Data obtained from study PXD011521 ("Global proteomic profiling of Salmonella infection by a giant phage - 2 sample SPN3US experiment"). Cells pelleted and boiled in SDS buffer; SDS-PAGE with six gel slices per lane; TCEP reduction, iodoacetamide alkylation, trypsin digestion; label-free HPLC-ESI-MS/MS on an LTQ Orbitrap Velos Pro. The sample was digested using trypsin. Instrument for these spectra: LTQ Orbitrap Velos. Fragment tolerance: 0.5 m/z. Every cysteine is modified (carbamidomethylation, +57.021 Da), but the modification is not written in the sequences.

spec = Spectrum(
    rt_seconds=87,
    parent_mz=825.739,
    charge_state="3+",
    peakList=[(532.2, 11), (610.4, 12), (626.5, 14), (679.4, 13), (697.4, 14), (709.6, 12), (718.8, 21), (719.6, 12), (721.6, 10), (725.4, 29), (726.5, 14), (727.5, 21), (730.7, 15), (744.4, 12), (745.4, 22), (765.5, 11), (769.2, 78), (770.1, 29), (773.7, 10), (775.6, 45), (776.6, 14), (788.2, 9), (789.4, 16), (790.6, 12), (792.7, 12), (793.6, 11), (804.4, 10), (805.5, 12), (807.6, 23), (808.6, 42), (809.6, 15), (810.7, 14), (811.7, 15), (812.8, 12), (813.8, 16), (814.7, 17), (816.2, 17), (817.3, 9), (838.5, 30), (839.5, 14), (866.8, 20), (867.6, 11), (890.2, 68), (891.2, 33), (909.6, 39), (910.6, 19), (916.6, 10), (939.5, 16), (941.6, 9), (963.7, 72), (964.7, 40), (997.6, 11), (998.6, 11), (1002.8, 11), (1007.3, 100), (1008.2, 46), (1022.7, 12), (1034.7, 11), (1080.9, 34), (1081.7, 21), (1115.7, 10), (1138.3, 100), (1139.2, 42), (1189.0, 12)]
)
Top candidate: VTDFSFELPESLIAHYPQPER - confident, 99%
Mods: none
Elemental formula: C114H167N27O35
Explained intensity: 40%
Bond coverage: 10 of 20
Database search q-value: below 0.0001
Order not shown by the fragments: V1-T2, E7-L8, P9-I13, P17-R21
Annotated peaks: b5-H2O = 532.2, y5 = 626.5, b6-H2O = 679.4, b6 = 697.4, y13++ = 769.2, b14++ = 775.6, y6 = 789.4, y15++ = 890.2, b8 = 939.5, y16++ = 963.7, y8 = 997.6, y17++ = 1007.3, y18++ = 1080.9, y19++ = 1138.3